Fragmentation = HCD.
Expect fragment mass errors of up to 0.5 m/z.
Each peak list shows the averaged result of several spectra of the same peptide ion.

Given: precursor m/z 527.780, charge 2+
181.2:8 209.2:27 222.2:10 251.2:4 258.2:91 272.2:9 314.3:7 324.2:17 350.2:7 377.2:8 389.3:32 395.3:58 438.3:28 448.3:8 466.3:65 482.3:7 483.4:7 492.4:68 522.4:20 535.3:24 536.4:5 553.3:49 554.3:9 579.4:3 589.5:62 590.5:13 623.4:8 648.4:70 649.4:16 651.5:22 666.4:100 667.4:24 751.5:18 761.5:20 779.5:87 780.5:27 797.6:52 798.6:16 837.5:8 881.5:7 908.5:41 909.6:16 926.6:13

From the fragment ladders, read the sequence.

The precursor m/z of 527.780 at charge 2+ translates to a neutral mass of 1053.545 Da.

Beginning at water plus a proton (19.018), read the y ions from the C-terminus:
y ion 389.3: +370.3 = residues not identified by this step
y ion 589.5: +200.2 = a gap that could be A + E, or C + P, or L/I + S, or T + V
y ion 797.6: +208.1 = a gap that could be A + H
y ion 926.6: +129.0 = E
From: last y ion; to: whole peptide (MH+); difference: 128.0 = a gap that could be K/Q, or A + G

From a start of one proton (1.007), the b ions read from the N-terminal end:
b ion 258.2: +257.2 = a gap that could be A + W, or E + K/Q, or R + T
b ion 395.3: +137.1 = H
b ion 466.3: +71.0 = A
b ion 553.3: +87.0 = S
b ion 666.4: +113.1 = L/I
b ion 779.5: +113.1 = L/I
b ion 908.5: +129.0 = E
Going from the last b ion to the whole peptide (MH+ minus water): 128.0 = K/Q

Sequence with mass gaps: [128.0]EHASLLE(K/Q). L stands for leucine or isoleucine, which have the same mass.

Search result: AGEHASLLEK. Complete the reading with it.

128.0 = AG (calculated 128.059)
Calculated mass 1053.545 Da; observed 1053.545 Da.

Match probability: 0.99
Peak labels: b7+ (666.4), b3+ (258.2), b8+ (779.5), b7-H2O+ (648.4), y9++ (492.4), b5+ (466.3), y5+ (589.5), b4+ (395.3), y7+ (797.6), b6+ (553.3), b9+ (908.5), y3+ (389.3), a5+ (438.3), b6-H2O+ (535.3), b7+ isotope (667.4), b8-H2O+ (761.5), a8+ (751.5), b7-H2O+ isotope (649.4), y7+ isotope (798.6), y8+ (926.6), y5+ isotope (590.5), b6+ isotope (554.3), b5-H2O+ (448.3), b4-H2O+ (377.2), y9-H2O++ (483.4)